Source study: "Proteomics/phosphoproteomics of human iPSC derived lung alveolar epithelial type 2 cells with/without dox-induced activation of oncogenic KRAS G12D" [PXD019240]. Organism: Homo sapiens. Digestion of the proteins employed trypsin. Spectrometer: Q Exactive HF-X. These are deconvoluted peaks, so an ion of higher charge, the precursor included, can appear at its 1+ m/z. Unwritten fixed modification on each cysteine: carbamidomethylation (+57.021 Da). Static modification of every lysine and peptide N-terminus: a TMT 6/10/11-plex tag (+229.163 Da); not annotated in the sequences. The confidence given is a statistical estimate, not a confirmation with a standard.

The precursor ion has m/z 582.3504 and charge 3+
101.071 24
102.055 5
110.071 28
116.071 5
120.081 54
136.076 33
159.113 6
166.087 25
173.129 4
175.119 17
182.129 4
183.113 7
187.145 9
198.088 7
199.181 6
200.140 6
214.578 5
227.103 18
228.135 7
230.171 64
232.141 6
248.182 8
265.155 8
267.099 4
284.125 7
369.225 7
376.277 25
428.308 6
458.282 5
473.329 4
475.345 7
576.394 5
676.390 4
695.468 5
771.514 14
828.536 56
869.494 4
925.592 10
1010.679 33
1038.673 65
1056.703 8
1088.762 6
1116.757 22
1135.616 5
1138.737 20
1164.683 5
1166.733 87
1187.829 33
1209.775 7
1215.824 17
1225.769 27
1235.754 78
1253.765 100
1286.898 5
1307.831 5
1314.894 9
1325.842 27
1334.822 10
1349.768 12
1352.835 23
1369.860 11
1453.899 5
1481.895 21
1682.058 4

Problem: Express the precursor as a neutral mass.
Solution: Neutral mass = 3 × (m/z − 1.00728) = 1744.029 Da.

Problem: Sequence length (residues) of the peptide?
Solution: The peptide is 12 residues long.

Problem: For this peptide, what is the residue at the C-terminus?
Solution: F = phenylalanine.

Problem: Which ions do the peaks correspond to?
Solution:
ion	m/z
y_1 +F	166.087
y_2 +V	265.155
b_3 +PSK	771.514
b_4 +G	828.536
b_5 +P	925.592
b_6 +L	1038.673
b_7 +Q	1166.733
b_8 +S	1253.765
b_9 +V	1352.835
b_8-H2O	1235.754
b_9-H2O	1334.822
a_6	1010.679
a_7	1138.737
a_8	1225.769
int(VQ-CO)	200.140
int(VQ)	228.135
imm(Q)	101.071
imm(F)	120.081
whole tag	230.171

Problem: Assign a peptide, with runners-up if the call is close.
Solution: PSKGPLQSVQVF
Confidence: very high
Also possible: none

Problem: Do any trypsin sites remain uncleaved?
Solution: 1, on the C-terminal side of K3.

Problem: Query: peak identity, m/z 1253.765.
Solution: m/z 1253.765 is b_8: the first 8 residues (PSKGPLQS), charge 1+.